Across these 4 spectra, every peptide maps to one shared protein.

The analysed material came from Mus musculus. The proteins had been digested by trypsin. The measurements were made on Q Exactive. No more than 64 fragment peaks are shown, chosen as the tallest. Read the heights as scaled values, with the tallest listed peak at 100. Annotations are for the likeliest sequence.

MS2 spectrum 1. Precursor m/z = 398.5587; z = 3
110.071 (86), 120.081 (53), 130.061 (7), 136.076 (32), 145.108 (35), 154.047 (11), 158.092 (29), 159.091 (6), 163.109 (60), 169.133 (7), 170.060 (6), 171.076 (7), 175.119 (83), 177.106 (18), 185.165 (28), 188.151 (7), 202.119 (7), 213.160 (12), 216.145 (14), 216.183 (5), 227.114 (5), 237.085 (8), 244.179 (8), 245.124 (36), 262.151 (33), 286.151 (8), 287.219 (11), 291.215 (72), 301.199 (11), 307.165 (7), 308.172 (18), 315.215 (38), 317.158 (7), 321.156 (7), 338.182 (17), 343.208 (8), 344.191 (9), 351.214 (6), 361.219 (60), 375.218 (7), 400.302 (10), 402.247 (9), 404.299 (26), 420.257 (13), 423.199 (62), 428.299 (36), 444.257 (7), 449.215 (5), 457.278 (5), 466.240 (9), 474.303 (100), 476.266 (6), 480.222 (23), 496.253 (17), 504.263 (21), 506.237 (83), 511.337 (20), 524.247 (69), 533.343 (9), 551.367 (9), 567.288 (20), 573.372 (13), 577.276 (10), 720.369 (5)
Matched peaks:
Imm-Y: 136.076
intact tag: 145.108
y1-NH3: 158.092
y1: 175.119
int VL-CO: 185.165
int VL: 213.160
y2-NH3: 245.124
y2: 262.151
b1: 308.172
y3-H2O: 343.208
y3-NH3: 344.191
y3: 361.219
b2: 423.199
y4-NH3: 457.278
y4: 474.303
a3: 496.253
b3-H2O: 506.237
b3: 524.247
y5: 573.372
b5: 720.369
Rank 1: [iTRAQ4plex]-YDTPVLVSR - secure, 99%

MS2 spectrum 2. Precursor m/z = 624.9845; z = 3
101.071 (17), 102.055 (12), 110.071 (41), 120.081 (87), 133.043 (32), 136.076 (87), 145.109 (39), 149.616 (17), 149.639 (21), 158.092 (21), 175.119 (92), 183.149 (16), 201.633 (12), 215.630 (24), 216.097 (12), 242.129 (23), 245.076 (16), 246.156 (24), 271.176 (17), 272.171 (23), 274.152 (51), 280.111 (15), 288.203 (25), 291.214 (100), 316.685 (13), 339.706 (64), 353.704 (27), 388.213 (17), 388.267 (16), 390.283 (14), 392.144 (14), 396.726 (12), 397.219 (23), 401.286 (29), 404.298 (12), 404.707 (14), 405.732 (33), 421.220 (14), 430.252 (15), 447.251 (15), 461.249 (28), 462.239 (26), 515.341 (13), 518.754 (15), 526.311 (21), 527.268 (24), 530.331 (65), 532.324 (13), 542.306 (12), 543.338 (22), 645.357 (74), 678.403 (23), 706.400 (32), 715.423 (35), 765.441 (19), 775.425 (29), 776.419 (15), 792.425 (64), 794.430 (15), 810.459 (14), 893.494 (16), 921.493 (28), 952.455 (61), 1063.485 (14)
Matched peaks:
Imm-Q: 101.071
Imm-E: 102.055
Imm-F: 120.081
Imm-C(cam): 133.043
Imm-Y: 136.076
intact tag: 145.109
y1-NH3: 158.092
y1: 175.119
b2(2+): 215.630
int SQ: 216.097
int DE: 245.076
y2-NH3: 271.176
b3(2+): 272.171
y2: 288.203
b4(2+): 353.704
b5-H2O(2+): 388.213
int FDE: 392.144
b5(2+): 397.219
y3: 401.286
b2: 430.252
b6(2+): 461.249
a3: 515.341
b3-NH3: 526.311
y4: 530.331
b3: 543.338
y5: 645.357
a4: 678.403
b4: 706.400
b5-H2O: 775.425
y6: 792.425
a6: 893.494
b6: 921.493
y7: 952.455
y8-NH3: 1063.485
Rank 1: [iTRAQ4plex]-RELYSQC[Carbamidomethyl]FDELIR - secure, 99%

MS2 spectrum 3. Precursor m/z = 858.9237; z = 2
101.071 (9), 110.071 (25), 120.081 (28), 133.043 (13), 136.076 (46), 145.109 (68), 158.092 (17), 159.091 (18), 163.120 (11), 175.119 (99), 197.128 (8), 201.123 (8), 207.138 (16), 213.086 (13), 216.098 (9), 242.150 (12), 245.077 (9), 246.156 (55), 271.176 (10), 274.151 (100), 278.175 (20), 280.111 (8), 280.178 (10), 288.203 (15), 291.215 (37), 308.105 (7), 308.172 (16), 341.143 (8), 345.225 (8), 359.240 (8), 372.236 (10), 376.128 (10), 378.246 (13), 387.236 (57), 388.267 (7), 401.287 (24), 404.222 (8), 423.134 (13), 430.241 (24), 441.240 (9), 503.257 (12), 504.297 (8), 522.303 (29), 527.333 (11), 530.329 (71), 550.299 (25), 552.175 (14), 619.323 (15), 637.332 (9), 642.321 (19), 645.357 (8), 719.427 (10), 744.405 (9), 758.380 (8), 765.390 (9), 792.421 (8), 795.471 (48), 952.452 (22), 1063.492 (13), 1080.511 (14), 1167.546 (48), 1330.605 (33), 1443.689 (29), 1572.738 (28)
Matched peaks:
Imm-Q: 101.071
Imm-F: 120.081
Imm-C(cam): 133.043
Imm-Y: 136.076
intact tag: 145.109
y1-NH3: 158.092
y1: 175.119
int SQ: 216.098
int DE: 245.077
a1: 246.156
y2-NH3: 271.176
b1: 274.151
int C[Carbamidomethyl]F-CO: 280.111
y2: 288.203
int C[Carbamidomethyl]F: 308.105
a2: 359.240
int SQC[Carbamidomethyl]: 376.128
b2: 387.236
y3: 401.287
int C[Carbamidomethyl]FD: 423.134
a3: 522.303
y4: 530.329
b3: 550.299
int C[Carbamidomethyl]FDE: 552.175
b4-H2O: 619.323
b4: 637.332
y5: 645.357
b5: 765.390
y6: 792.421
y7: 952.452
y8-NH3: 1063.492
y8: 1080.511
y9: 1167.546
y10: 1330.605
y11: 1443.689
Rank 1: [iTRAQ4plex]-ELYSQC[Carbamidomethyl]FDELIR - secure, 99%

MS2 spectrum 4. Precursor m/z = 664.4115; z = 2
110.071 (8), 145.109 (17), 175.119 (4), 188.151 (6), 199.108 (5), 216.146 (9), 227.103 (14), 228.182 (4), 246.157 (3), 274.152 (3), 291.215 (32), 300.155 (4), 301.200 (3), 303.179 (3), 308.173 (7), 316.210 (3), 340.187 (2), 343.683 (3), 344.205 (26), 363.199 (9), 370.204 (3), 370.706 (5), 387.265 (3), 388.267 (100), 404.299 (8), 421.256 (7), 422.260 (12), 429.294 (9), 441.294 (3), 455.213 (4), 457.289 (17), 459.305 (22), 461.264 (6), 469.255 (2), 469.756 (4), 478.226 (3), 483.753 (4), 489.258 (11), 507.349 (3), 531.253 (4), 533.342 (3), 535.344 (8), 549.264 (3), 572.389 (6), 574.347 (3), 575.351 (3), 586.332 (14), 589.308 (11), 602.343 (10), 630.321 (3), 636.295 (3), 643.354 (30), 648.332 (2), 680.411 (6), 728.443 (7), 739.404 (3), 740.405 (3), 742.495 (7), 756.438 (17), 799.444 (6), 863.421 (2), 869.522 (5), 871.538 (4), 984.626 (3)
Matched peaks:
intact tag: 145.109
a1: 188.151
b1: 216.146
y1: 291.215
int LEG: 300.155
a2: 316.210
b2: 344.205
y2: 388.267
a3: 429.294
y3-H2O: 441.294
b3: 457.289
y3: 459.305
y4: 572.389
b4: 586.332
b5: 643.354
a6: 728.443
b6-NH3: 739.404
y6: 742.495
b6: 756.438
b7: 869.522
y7: 871.538
y8: 984.626
Rank 1: [iTRAQ4plex]-AQLEGIIAPK[iTRAQ4plex] - secure, 99%

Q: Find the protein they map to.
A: Axonemal dynein light intermediate polypeptide 1 (Dnali1, Q8BVN8).

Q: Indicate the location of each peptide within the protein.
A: YDTPVLVSR (11-19), RELYSQCFDELIR (125-137), ELYSQCFDELIR (126-137), AQLEGIIAPK (248-257).

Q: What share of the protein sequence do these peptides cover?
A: In residues: 32 of 258, or 12%.